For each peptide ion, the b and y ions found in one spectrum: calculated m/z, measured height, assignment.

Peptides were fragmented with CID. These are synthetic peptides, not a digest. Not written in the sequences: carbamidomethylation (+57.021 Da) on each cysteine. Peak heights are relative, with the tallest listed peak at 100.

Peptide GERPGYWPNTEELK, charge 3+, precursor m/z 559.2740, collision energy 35
{423.698, 100} <b7(2+)>
{415.716, 91} <y7(2+)>
{830.425, 46} <y7>
{846.389, 39} <b7>
{660.310, 12} <b6>
{472.225, 11} <b8(2+)>
{508.756, 8} <y8(2+)>
{708.813, 6} <b12(2+)>
{733.373, 6} <y6>
{529.246, 5} <b9(2+)>
{260.197, 4} <y2>
{343.172, 4} <b3>
{667.325, 4} <y11(2+)>
{765.355, 4} <b13(2+)>
{497.247, 3} <b5>
{518.282, 3} <y4>
{619.330, 3} <y5>
{187.071, 2} <b2>
{330.659, 2} <b6(2+)>
{579.770, 2} <b10(2+)>
{745.375, 2} <y12(2+)>
{644.291, 1} <b11(2+)>

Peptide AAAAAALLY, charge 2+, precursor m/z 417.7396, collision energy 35
{408.249, 100} <y3>
{653.398, 97} <b8>
{182.081, 62} <y1>
{427.230, 46} <b6>
{479.286, 29} <y4>
{540.314, 27} <b7>
{356.193, 23} <b5>
{295.165, 22} <y2>
{285.156, 10} <b4>
{550.324, 7} <y5>
{143.081, 4} <b2>
{621.361, 4} <y6>
{692.398, 4} <y7>
{214.119, 3} <b3>

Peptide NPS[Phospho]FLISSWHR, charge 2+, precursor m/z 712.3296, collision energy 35
{606.782, 100} <y9(2+)>
{655.308, 32} <y10(2+)>
{672.321, 30} <y5>
{523.283, 17} <y8(2+)>
{1045.558, 15} <y8>
{785.405, 14} <y6>
{585.289, 7} <y4>
{639.254, 7} <b5>
{898.489, 7} <y7>
{752.338, 6} <b6>
{449.748, 5} <y7(2+)>
{498.257, 4} <y3>
{312.178, 3} <y2>
{526.170, 3} <b4>
{379.101, 2} <b3>
{625.274, 2} <b10(2+)>
{1249.540, 2} <b10>

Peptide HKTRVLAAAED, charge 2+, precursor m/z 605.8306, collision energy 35
{539.312, 100} <b10(2+)>
{474.791, 39} <b9(2+)>
{945.500, 24} <y9>
{439.272, 22} <b8(2+)>
{735.462, 12} <b6>
{948.574, 11} <b9>
{537.301, 10} <y10(2+)>
{877.537, 10} <b8>
{806.500, 9} <b7>
{403.753, 5} <b7(2+)>
{266.161, 4} <b2>
{476.199, 3} <y5>
{589.283, 3} <y6>
{844.452, 3} <y8>
{1073.595, 3} <y10>
{263.087, 2} <y2>
{334.124, 2} <y3>
{368.235, 2} <b6(2+)>
{405.162, 2} <y4>
{523.310, 2} <b4>
{622.378, 2} <b5>

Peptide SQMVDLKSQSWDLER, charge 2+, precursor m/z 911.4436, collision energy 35
{1020.474, 100} <y8>
{889.445, 87} <b8>
{803.898, 47} <y13(2+)>
{1148.569, 42} <y9>
{1261.654, 42} <y10>
{805.384, 40} <y6>
{867.928, 31} <y14(2+)>
{1376.680, 27} <y11>
{417.246, 24} <y3>
{1405.642, 18} <b12>
{532.273, 15} <y4>
{674.318, 15} <b6>
{347.138, 13} <b3>
{688.844, 11} <y11(2+)>
{738.378, 11} <y12(2+)>
{933.442, 11} <y7>
{1475.749, 11} <y12>
{802.413, 9} <b7>
{1647.768, 9} <b14>
{561.234, 7} <b5>
{631.330, 7} <y10(2+)>
{703.324, 7} <b12(2+)>
{718.352, 7} <y5>
{824.388, 7} <b14(2+)>
{1017.503, 7} <b9>
{1104.535, 7} <b10>
{1606.789, 7} <y13>
{645.811, 5} <b11(2+)>
{446.207, 4} <b4>
{509.255, 4} <b9(2+)>
{510.741, 4} <y8(2+)>
{552.771, 4} <b10(2+)>
{759.867, 4} <b13(2+)>
{1290.615, 4} <b11>

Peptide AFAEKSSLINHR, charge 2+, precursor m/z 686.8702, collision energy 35
{826.453, 100} <y7>
{739.421, 40} <y6>
{577.817, 38} <y10(2+)>
{954.548, 27} <y8>
{426.221, 24} <y3>
{539.305, 24} <y4>
{651.352, 16} <y11(2+)>
{652.389, 16} <y5>
{634.320, 15} <b6>
{419.193, 13} <b4>
{477.778, 13} <y8(2+)>
{547.287, 12} <b5>
{542.299, 11} <y9(2+)>
{1198.621, 11} <b11>
{947.520, 10} <b9>
{219.113, 9} <b2>
{290.150, 9} <b3>
{834.436, 8} <b8>
{312.178, 7} <y2>
{1083.591, 7} <y9>
{1154.628, 5} <y10>
{599.814, 4} <b11(2+)>
{721.352, 4} <b7>
{1061.563, 4} <b10>
{413.730, 2} <y7(2+)>
{531.285, 2} <b10(2+)>

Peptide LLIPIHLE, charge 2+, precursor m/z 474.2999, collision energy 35
{608.340, 100} <y5>
{721.424, 61} <y6>
{227.175, 58} <b2>
{340.259, 34} <b3>
{361.216, 15} <y6(2+)>
{834.508, 1} <y7>

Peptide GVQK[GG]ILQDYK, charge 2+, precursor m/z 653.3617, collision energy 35
{553.262, 100} <y4>
{666.346, 100} <y5>
{310.176, 93} <y2>
{753.462, 79} <b6>
{779.430, 79} <y6>
{425.203, 76} <y3>
{575.317, 67} <y8(2+)>
{996.547, 67} <b8>
{881.520, 57} <b7>
{640.378, 55} <b5>
{1021.568, 47} <y7>
{1159.611, 35} <b9>
{527.294, 28} <b4>
{624.851, 26} <y9(2+)>
{285.156, 10} <b3>
{580.309, 9} <b9(2+)>
{1149.626, 7} <y8>
{511.287, 6} <y7(2+)>
{498.777, 2} <b8(2+)>

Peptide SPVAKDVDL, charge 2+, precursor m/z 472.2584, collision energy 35
{660.356, 100} <y6>
{428.742, 84} <y8(2+)>
{759.425, 72} <y7>
{406.711, 66} <b8(2+)>
{812.415, 59} <b8>
{697.388, 44} <b7>
{380.216, 37} <y7(2+)>
{589.319, 34} <y5>
{247.129, 28} <y2>
{284.160, 28} <b3>
{185.092, 23} <b2>
{355.198, 15} <b4>
{598.320, 5} <b6>
{483.293, 4} <b5>
{330.682, 2} <y6(2+)>
{349.198, 2} <b7(2+)>
{346.197, 1} <y3>
{461.224, 1} <y4>